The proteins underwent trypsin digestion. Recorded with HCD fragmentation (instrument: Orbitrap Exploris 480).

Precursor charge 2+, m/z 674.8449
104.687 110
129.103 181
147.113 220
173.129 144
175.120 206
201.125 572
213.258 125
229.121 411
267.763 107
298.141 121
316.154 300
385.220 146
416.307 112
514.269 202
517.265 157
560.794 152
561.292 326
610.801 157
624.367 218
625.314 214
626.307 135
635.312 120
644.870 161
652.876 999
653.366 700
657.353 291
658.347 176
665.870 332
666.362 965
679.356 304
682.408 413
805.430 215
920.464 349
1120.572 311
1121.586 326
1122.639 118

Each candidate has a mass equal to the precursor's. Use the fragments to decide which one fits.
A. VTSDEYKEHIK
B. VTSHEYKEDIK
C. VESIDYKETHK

Candidate C.

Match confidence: very high, 99%
Peak assignments: {"y1-H2O": 129.103, "y1": 147.113, "a2": 201.125, "b2": 229.121, "b3-H2O": 298.141, "b3": 316.154, "y3": 385.220, "y4": 514.269, "y8++": 517.265, "y9++": 560.794, "y10++": 625.314, "y6": 805.430, "y7": 920.464, "y9": 1120.572}